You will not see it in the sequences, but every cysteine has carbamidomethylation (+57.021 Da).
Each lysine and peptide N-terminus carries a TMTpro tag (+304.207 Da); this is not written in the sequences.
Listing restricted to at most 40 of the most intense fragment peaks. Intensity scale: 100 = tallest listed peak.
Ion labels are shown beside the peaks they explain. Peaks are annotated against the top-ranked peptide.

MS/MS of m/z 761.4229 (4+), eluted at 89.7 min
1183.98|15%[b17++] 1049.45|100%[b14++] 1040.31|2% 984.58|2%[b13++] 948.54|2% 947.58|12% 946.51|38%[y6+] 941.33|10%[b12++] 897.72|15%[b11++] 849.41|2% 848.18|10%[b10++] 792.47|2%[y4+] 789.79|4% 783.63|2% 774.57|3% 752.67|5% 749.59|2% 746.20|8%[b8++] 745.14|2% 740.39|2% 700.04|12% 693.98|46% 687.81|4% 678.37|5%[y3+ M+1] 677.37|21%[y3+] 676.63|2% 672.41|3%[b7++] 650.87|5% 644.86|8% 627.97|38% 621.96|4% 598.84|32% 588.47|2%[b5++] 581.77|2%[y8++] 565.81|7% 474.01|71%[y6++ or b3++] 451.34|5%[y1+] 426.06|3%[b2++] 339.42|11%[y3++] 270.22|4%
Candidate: KLPNNPAFGFVSSEPGDPEK
Probability: 99%
Monoisotopic mass: 3041.6644 Da | Precursor mass error: -0.6 ppm | Share of listed intensity explained: 62% | From protein: Microtubule cross-linking factor 2 (MTCL2, O94964) | Position in protein: 1190-1209 | Precursor neutral mass: 3041.662 Da | Residues whose order the peaks leave open: K1-L2, P3-N5, P6-A7, G9-F10, P15-G16, P18-E19

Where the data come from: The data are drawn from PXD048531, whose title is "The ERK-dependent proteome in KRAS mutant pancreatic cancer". The sample under study is from Homo sapiens. The sample: material: cultured cells; health: pancreatic ductal adenocarcinoma (KRAS mutant); extract: total peptides (global proteome); multiplexed conditions: SCH772984 1 uM vs vehicle (DMSO), 1 h and 24 h; fraction: 16. Peptides were generated by digestion with trypsin. Instrument: Orbitrap Fusion Lumos (fragmentation by CID). Fragments were measured at unit resolution, so match them within 0.5 m/z.